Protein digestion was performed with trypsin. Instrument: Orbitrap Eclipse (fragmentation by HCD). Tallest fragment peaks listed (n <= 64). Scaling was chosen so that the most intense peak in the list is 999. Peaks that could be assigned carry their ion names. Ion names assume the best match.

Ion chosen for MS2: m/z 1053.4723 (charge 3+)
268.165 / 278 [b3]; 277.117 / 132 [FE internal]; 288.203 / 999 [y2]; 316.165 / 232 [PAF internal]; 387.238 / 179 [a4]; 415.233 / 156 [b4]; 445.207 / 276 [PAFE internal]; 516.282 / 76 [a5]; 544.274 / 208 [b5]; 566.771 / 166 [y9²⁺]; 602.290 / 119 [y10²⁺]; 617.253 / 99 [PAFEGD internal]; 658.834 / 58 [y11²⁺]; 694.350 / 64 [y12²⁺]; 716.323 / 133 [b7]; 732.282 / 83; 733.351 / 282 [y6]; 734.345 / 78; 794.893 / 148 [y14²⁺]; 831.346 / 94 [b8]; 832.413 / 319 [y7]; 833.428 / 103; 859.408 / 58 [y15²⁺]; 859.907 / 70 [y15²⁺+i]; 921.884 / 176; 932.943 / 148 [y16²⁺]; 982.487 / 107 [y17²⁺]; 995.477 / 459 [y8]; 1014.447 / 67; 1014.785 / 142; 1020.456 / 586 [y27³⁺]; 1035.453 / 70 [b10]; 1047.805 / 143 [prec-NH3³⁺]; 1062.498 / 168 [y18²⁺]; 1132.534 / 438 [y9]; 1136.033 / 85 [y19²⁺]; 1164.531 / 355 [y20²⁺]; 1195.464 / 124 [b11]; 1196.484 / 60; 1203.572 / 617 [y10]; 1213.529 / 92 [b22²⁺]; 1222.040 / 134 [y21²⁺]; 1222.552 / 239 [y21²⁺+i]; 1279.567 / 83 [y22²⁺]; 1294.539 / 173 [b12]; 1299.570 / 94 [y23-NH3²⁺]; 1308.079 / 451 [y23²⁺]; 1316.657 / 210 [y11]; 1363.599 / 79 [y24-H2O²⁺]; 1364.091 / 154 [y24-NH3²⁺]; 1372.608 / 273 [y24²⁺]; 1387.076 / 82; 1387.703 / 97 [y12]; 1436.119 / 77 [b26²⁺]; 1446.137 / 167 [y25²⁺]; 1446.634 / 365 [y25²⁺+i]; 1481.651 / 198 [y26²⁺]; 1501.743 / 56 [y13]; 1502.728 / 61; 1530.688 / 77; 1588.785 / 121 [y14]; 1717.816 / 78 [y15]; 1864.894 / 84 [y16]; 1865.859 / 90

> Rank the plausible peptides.
VPAFEGDDGFC[+57.0215]VFESNAIAHYVSNEDLR, 95%